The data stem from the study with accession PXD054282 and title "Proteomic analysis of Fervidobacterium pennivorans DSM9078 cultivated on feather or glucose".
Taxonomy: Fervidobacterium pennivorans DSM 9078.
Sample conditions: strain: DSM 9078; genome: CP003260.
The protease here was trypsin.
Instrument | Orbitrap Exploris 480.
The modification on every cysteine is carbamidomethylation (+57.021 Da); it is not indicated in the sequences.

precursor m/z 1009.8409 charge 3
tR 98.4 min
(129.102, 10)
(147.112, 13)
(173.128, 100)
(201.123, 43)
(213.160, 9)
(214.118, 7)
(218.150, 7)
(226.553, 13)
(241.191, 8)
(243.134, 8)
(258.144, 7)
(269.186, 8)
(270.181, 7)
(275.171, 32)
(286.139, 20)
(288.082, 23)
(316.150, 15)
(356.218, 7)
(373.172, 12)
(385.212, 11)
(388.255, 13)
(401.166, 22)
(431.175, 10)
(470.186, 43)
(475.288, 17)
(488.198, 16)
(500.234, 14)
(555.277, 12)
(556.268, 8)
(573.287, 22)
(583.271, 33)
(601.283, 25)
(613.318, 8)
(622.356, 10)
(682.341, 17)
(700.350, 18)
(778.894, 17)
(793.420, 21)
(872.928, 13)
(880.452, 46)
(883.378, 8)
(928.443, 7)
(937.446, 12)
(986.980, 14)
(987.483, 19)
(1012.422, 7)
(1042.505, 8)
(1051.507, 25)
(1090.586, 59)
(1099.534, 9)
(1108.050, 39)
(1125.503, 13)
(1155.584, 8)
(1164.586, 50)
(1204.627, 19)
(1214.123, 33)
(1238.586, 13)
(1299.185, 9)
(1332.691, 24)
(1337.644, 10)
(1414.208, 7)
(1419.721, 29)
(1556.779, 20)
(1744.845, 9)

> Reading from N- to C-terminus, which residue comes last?
Lysine [K].

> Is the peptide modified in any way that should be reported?
No, nothing to report.

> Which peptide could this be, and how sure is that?
SLDDGLVIIEVEGMHSGANPISGNFSLGAK (confidence 0.99)

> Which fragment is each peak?
y1-H2O (129.102); y1 (147.112); a2 (173.128); b2 (201.123); int. LV (213.160); y2 (218.150); int. IE (243.134); y3-NH3 (258.144); int. GLV (270.181); y3 (275.171); int. DGL (286.139); int. DDG (288.082); b3 (316.150); int. IIE (356.218); y4 (388.255); int. LDDG (401.166); b4 (431.175); b5-H2O (470.186); y5 (475.288); b5 (488.198); a6 (573.287); b6-H2O (583.271); b6 (601.283); y6 (622.356); b7-H2O (682.341); b7 (700.350); y16++ (778.894); y8 (793.420); y18++ (872.928); y9 (880.452); y19-H2O++ (928.443); y19++ (937.446); y20++ (986.980); y20++ isotope (987.483); y21-H2O++ (1042.505); y21++ (1051.507); y11 (1090.586); y22-NH3++ (1099.534); y22++ (1108.050); y23-H2O++ (1155.584); y23++ (1164.586); y12 (1204.627); y24++ (1214.123); y14 (1332.691); y28++ (1414.208); y15 (1419.721); y16 (1556.779); y18 (1744.845)

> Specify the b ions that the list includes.
b2, b3, b4, b5, b6 and b7.